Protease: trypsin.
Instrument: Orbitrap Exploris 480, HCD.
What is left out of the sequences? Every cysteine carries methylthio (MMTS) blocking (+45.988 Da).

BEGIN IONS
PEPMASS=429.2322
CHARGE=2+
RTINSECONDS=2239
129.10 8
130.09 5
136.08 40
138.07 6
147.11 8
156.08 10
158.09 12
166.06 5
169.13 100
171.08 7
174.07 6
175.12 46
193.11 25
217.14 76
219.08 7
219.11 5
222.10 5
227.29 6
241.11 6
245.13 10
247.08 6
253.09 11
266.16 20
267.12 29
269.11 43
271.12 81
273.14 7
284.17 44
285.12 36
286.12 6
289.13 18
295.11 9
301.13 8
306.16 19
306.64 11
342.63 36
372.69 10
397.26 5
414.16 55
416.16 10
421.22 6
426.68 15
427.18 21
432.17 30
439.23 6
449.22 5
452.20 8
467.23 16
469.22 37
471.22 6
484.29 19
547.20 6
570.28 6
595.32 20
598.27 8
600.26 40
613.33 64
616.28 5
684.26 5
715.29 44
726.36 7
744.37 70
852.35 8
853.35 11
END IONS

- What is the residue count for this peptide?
  7 residues long.

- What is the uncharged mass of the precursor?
  From (m/z − 1.00728) × 2 we get 856.450 Da.

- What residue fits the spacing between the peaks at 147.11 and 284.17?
  The spacing comes out at 137.06. That corresponds to histidine (H), residue mass 137.06.

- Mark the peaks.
  129.10 (y1-H2O), 130.09 (y1-NH3), 147.11 (y1), 217.14 (a2), 245.13 (b2), 266.16 (y2-H2O), 284.17 (y2), 372.69 (y6++), 397.26 (y3), 467.23 (internal-ESIH), 484.29 (y4), 595.32 (y5-H2O), 613.33 (y5), 726.36 (y6-H2O), 744.37 (y6)

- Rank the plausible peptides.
  LMESIHK
Estimated probability: 0.99
Next best: n/a